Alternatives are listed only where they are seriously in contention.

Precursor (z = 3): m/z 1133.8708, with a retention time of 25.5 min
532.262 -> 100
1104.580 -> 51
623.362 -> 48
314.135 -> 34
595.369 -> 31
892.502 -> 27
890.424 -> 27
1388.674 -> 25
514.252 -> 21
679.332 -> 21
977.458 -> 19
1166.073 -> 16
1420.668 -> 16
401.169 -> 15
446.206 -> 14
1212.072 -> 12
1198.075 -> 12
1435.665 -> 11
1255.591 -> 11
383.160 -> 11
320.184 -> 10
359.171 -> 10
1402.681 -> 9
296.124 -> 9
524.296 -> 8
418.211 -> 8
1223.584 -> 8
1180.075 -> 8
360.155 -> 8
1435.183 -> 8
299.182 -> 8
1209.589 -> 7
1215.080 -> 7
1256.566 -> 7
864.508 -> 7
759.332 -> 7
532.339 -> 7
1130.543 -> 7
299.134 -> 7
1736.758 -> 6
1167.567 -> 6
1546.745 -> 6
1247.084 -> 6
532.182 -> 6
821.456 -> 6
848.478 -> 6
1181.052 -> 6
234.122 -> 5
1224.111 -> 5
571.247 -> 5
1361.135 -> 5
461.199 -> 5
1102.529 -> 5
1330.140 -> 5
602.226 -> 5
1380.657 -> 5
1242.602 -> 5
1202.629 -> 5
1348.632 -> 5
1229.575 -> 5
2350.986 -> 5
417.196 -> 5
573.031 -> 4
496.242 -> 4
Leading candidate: RAAPGAVPTAPDGM(+15.99)NASGSEGREAGVSPNFPDTSL 90%
PTMs: oxidation on M14
Calculated mass: 3398.5797 Da
Cleavages seen: 12 of 34
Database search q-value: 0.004
Fragment matches: {"y3": 320.184, "y5": 532.262, "y6": 679.332, "y8": 890.424, "y9": 977.458, "y15": 1546.745, "b3": 299.182, "b6": 524.296, "b7": 623.362, "b9": 821.456, "b10": 892.502, "b12": 1104.580, "b26(2+)": 1212.072, "b27(2+)": 1255.591, "b29(2+)": 1361.135, "y4-H2O": 417.196, "y5-H2O": 514.252, "b27-NH3(2+)": 1247.084, "a7": 595.369, "a10": 864.508, "internal-PDT-H2O": 296.124, "internal-SPN": 299.134, "internal-PDT": 314.135, "internal-PNF": 359.171, "internal-FPD": 360.155, "internal-PDTS": 401.169, "internal-SPNF": 446.206, "internal-PNFPD": 571.247, "internal-PDGM(+15.99)NA": 602.226}

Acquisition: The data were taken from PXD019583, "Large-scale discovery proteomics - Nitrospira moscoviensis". The specimen is from Nitrospira moscoviensis. Sample details: strain: M-1; genome: NZ_CP011801.1; material: cells; medium: NOB mineral salts medium with nitrite; setting: membrane bioreactor, steady state; extract: membrane protein fraction (DDM solubilised). The sample was digested using chymotrypsin. The mass spectrometer was Q Exactive.